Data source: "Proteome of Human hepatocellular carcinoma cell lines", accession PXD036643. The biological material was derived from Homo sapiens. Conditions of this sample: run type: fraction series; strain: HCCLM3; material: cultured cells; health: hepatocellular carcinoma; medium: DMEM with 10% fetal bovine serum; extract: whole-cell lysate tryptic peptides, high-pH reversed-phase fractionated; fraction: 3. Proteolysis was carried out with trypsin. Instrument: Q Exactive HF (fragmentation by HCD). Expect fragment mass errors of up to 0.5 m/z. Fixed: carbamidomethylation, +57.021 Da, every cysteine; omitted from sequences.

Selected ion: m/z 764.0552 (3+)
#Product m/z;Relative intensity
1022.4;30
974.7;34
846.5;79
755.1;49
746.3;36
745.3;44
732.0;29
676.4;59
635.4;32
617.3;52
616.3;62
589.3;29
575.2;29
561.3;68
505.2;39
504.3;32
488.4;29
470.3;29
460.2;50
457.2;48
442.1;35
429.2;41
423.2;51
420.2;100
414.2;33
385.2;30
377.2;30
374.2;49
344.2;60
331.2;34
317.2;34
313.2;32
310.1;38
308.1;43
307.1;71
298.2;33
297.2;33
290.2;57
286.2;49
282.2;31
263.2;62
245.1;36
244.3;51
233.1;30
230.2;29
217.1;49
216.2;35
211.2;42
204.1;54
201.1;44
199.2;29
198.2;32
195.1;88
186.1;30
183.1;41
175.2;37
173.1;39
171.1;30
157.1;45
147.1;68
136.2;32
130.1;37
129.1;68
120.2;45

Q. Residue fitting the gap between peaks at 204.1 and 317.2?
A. The gap is 113.1, which matches leucine or isoleucine (L/I), residue mass 113.1.

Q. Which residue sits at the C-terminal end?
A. Lysine (K)

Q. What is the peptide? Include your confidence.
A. KTM[+15.9949]KTGFDFNIM[+15.9949]VVGQSGLGK - very strong

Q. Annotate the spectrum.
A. y1 (147.1); y2 (204.1); y4 (374.2); imm. F (120.2); y8 (745.3); b4 (505.2); y3 (317.2); y2-H2O (186.1); b3 (377.2); y19-NH3^2 or y19-H2O^2 (1022.4); b2 (230.2); y6 (589.3); y14-H2O^2 (732.0)

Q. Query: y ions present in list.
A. y1, y2, y3, y4, y6 and y8.

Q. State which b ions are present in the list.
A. b2, b3 and b4.

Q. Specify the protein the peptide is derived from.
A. Neuronal-specific septin-3 (SEPTIN3, Q9UH03), residues 54 to 74.

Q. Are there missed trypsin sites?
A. 2, after K1 and K4.